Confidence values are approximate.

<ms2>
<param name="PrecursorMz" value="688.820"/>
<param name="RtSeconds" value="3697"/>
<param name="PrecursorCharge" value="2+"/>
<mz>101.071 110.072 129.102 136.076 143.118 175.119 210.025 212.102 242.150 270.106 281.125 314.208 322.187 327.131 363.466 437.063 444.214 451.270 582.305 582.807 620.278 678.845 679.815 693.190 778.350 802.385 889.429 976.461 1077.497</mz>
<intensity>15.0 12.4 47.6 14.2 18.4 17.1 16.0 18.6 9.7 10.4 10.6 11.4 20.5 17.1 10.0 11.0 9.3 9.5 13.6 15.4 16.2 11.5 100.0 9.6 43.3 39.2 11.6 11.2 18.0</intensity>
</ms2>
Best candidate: QGTGGSSGYMYLR
Confidence: very high
Other possibilities: none
Mods: none; Monoisotopic mass: 1375.6190 Da; From protein: Tryptophan 2,3-dioxygenase (tdo-2, Q09474); Organism: Caenorhabditis elegans; Order taken from the database: Q1-G5, G8-Y9, Y11-L12
Labelled peaks: a1 101.071, imm Y 136.076, y1 175.119, b3-NH3 270.106, b4-NH3 327.131, y3 451.270, y4 582.305, precursor-H2O++ 679.815, y6 802.385, y7 889.429, y8 976.461

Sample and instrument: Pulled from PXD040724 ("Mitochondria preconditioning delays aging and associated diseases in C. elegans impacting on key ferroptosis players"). The sample material stems from Caenorhabditis elegans. Sample conditions: material: whole worms; extract: tryptic digest of worm lysate. The sample was digested using trypsin. The instrument was Q Exactive.